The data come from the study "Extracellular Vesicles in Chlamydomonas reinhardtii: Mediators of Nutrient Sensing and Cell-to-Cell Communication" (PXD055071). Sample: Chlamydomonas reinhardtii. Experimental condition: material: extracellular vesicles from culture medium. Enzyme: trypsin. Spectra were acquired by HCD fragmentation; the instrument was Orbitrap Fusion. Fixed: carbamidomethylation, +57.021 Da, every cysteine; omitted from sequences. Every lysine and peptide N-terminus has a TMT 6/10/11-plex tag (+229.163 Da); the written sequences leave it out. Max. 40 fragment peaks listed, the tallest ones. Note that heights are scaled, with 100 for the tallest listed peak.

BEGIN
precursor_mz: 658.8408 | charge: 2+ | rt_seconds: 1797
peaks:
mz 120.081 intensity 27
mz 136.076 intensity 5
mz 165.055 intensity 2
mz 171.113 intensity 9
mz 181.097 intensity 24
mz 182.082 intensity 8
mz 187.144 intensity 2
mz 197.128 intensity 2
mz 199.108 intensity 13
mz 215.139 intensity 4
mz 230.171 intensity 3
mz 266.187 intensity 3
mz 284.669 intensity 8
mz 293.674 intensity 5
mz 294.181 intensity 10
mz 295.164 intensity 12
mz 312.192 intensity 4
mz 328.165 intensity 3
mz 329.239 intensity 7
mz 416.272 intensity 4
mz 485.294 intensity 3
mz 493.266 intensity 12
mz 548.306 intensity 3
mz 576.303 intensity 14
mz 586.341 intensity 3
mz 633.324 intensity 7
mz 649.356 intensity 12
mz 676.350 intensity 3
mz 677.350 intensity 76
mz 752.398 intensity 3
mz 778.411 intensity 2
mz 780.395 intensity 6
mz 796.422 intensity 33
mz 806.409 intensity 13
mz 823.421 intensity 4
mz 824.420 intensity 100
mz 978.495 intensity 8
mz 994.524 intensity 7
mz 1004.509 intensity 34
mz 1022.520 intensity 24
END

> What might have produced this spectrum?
{"VSCTFPTLY": 0.99}

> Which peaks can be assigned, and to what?
mz,ion
824.420,b5+
677.350,b4+
1004.509,b7-H2O+
796.422,a5+
120.081,imm F
1022.520,b7+
181.097,internal PT-H2O
576.303,b3+
199.108,internal PT
806.409,b5-H2O+
649.356,a4+
493.266,y4+
295.164,y2+
294.181,internal PTL-H2O
171.113,internal PT-CO
182.082,y1+
994.524,a7+
329.239,b1+
136.076,imm Y
312.192,internal PTL
416.272,b2+
215.139,internal TL
230.171,intact tag
548.306,a3+
187.144,internal TL-CO
197.128,internal TL-H2O

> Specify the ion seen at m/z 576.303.
The peak at m/z 576.303 is the ion b3+, which here means the first 3 residues (VSC), charge 1+.

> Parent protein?
Mastigoneme-like protein (Q8LRM7), residues 1115 to 1123 (other genes whose proteins hold it: 1).

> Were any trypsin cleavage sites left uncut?
None were missed.

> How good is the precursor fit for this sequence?
theoretical_mz=658.8415; error=-1.1 ppm.